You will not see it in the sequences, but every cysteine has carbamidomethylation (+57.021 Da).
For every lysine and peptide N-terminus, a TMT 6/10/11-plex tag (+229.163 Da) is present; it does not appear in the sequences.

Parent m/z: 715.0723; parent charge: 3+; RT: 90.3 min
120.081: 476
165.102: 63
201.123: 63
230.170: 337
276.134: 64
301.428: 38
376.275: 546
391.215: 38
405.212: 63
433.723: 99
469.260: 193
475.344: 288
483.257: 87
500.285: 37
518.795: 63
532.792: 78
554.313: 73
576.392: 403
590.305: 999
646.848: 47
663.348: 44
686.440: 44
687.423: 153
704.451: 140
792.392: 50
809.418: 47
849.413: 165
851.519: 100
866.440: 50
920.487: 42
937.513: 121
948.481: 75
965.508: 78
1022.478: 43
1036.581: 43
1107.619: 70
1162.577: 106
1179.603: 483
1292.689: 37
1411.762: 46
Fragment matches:
  376.275 y1+
  475.344 y2+
  576.392 y3+
  704.451 y4+
  851.519 y5+
  809.418 b4+
  405.212 b4++
  866.440 b5+
  433.723 b5++
  965.508 b6+
  483.257 b6++
  532.792 b7++
  1179.603 b8+
  590.305 b8++
  1292.689 b9+
  646.848 b9++
  686.440 y4-H2O+
  687.423 y4-NH3+
  500.285 b2-NH3+
  663.348 b3-NH3+
  792.392 b4-NH3+
  849.413 b5-NH3+
  948.481 b6-NH3+
  1162.577 b8-NH3+
  937.513 a6+
  201.123 int(TV)
  276.134 int(FQ)
  120.081 immonium F
  230.170 intact tag
Candidate: MRYEGVVDIFQTVK
Match confidence: 99%
Could also be: none close
Modified residues: only the fixed ones
Formula: C92[13C]8H161N21[15N]2O26S
Backbone bonds with an ion: 10 of 13
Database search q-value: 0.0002
Stretches of unproven order: M1-E4

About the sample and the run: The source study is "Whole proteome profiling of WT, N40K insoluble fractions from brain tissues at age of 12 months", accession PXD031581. Source species: Mus musculus. Recorded for this sample: run type: fraction series; material: hippocampus; time: 12 months of age; extract: RIPA-insoluble fraction (8 M urea, 2% SDS); tmt mix: wild type and N40K transgenic; fraction: 25. The digest was prepared with trypsin. Spectra from Q Exactive HF, fragmentation method HCD.